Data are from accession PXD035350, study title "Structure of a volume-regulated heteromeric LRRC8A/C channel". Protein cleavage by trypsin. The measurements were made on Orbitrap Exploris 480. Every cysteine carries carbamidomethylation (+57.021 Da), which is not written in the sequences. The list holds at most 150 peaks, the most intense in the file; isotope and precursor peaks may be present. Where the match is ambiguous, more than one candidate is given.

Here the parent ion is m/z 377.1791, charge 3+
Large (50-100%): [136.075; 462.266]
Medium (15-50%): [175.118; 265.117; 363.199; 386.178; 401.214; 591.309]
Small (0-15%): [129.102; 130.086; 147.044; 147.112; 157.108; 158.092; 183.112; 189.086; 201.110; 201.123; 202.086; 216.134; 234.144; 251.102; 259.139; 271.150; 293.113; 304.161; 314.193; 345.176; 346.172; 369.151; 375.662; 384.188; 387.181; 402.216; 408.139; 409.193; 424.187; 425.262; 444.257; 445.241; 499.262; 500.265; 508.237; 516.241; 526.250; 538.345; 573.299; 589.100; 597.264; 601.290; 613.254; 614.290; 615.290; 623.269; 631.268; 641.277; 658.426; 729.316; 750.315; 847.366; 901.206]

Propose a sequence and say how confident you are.
RNDLDDPER (0.99)

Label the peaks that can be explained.
b3+	386.18
y1+	175.12
y3+	401.21
y3++	201.11
b3+ 13C	387.18
b5+	614.29
y1-NH3+	158.09
y2+	304.16
b2+	271.15
b4+	499.26
y3+ 13C	402.22
b3-NH3+	369.15
y4+	516.24
y5+	631.27
y3-NH3+	384.19
y1-H2O+	157.11
b5+ 13C	615.29
b5-NH3+	597.26
b6+	729.32
y5-H2O+	613.25
b4+ 13C	500.27

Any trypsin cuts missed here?
Yes: after R1 (1 in all).

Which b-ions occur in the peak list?
b2, b3, b4, b5 and b6.

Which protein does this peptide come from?
Splicing factor 3B subunit 3 (SF3B3, Q15393, Homo sapiens), residues 275 to 283; it is shared, with other genes numbering 1.

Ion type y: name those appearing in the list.
y1, y2, y3, y4 and y5.